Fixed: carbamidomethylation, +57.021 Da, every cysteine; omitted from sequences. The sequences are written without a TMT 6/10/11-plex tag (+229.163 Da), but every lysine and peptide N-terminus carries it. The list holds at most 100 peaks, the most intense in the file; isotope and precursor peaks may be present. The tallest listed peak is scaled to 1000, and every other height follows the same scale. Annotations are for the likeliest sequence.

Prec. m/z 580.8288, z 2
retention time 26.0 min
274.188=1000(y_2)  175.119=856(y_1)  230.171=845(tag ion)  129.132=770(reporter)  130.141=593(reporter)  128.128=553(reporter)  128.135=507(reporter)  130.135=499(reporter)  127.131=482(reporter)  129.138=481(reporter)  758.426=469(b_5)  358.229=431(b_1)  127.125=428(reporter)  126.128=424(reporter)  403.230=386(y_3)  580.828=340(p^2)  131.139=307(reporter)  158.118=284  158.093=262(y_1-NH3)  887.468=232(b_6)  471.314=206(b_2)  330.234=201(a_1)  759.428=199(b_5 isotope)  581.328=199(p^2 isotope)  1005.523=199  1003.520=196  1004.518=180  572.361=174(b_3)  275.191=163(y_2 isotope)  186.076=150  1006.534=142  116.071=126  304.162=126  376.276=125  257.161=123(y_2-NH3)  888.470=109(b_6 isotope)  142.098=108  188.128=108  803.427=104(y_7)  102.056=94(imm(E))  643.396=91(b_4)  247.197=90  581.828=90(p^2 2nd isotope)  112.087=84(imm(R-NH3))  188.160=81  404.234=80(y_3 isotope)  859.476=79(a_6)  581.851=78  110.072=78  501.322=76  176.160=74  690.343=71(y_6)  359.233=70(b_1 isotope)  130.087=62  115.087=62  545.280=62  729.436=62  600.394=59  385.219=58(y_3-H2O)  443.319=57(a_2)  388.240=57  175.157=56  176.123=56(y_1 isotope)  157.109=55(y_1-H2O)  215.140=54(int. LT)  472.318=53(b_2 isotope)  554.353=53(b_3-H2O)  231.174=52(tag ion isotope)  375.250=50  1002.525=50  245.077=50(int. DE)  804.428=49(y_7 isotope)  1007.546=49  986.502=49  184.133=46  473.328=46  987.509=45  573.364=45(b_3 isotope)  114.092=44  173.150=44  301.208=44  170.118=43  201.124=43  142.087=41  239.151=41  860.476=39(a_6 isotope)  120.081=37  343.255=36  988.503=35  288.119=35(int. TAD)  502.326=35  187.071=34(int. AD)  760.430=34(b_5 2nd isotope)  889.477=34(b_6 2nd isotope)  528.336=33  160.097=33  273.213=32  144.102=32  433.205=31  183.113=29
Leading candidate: QLTADEVR
Match confidence: 0.99
Alternatives: none found
Molecular formula: C46[13C]4H86N13[15N]O17 | Monoisotopic mass: 1159.6400 Da | Precursor mass error: +2.6 ppm | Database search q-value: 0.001 | Protein match: Ubiquitin thioesterase Zranb1 (Zranb1, Q7M760) | Protein positions: 294-301 | Protein's organism: Mus musculus

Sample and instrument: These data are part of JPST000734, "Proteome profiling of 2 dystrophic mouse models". Taxon: Mus musculus. Conditions of this sample: strain: C57BL/6 background; material: tibialis anterior muscle; health: mixed: healthy and Duchenne muscular dystrophy models; multiplexed genotypes: wild type, mdx, mdx52 (3 mice each); fraction: IEF fraction 36. Proteolysis was carried out with trypsin. Instrument = Q Exactive; fragmentation = HCD.